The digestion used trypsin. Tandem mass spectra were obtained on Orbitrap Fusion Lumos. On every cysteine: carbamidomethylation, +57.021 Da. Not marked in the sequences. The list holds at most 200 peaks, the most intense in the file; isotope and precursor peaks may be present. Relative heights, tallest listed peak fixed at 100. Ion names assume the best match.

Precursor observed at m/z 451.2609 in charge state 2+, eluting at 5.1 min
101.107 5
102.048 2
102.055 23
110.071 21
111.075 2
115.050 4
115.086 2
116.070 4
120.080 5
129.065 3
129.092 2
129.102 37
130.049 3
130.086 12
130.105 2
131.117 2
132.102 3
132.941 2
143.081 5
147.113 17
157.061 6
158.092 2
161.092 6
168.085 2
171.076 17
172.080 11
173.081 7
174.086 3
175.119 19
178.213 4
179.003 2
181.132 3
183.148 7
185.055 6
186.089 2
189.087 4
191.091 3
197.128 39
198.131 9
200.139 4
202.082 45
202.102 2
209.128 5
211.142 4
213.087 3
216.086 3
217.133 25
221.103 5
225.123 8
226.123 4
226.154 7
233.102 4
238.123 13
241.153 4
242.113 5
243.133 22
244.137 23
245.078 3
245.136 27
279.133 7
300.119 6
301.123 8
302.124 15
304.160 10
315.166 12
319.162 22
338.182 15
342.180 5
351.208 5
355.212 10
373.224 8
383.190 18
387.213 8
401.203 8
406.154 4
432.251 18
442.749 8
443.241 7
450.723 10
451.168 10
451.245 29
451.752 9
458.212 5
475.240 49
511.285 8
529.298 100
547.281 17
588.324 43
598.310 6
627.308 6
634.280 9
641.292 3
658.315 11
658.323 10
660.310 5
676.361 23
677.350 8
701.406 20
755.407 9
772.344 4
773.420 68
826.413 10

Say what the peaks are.
* 147.113 = y(1)
* 319.162 = y(3)
* 529.298 = y(5)
* 676.361 = y(6)
* 773.420 = y(7)
* 387.213 = y(7)²⁺
* 226.154 = b(2)
* 373.224 = b(3)
* 755.407 = b(7)
* 129.102 = y(1)-H2O
* 130.086 = y(1)-NH3
* 511.285 = y(5)-H2O
* 209.128 = b(2)-NH3
* 355.212 = b(3)-H2O
* 101.107 = a(1)
* 442.749 = precursor-NH3²⁺
* 342.180 = int. PFP
* 383.190 = int. PIGD
* 120.080 = imm F
* 130.105 = y(1)-H2O iso1

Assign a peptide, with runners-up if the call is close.
KPFPIGDK, probability 99%

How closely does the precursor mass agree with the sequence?
Calculated m/z: 451.2607; error: +0.4 ppm.

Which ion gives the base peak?
It is y(5) at m/z 529.298: the last 5 residues (PIGDK), charge 1+.

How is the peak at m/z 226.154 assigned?
m/z 226.154 is labelled b(2), which refers to the first 2 residues (KP), charge 1+.